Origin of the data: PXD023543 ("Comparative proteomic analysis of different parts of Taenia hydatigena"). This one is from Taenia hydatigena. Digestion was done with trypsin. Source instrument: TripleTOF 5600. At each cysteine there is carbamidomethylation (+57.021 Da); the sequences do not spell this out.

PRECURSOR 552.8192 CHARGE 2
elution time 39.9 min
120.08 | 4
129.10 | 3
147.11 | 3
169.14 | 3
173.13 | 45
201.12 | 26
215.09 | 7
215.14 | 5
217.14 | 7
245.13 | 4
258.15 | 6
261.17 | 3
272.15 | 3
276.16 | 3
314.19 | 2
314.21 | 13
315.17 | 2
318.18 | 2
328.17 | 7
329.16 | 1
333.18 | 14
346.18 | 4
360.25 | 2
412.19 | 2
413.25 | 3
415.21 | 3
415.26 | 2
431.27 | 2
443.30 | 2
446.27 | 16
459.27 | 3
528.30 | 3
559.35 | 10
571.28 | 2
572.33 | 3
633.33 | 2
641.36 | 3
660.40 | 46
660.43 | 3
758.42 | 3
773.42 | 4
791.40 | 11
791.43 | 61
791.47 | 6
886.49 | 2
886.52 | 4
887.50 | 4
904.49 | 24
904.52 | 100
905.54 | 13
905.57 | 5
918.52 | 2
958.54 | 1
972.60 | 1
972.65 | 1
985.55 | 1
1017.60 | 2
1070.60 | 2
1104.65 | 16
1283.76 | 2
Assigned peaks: 129.10 -> y1-18; 147.11 -> y1; 173.13 -> a2; 201.12 -> b2; 215.14 -> internal TL; 258.15 -> y2-18; 314.21 -> b3; 315.17 -> y3-18; 328.17 -> internal LMT-18; 333.18 -> y3; 346.18 -> internal LMT; 446.27 -> y4; 559.35 -> y5; 660.40 -> y6; 773.42 -> y7-18; 791.43 -> y7; 886.52 -> y8-18; 887.50 -> y8-17; 904.52 -> y8; 958.54 -> b9; 1017.60 -> y9
Shortlist: {"SLLMTLLGEK": 0.99}
Backbone bonds with an ion: 8 of 9
Precursor neutral mass: 1103.624 Da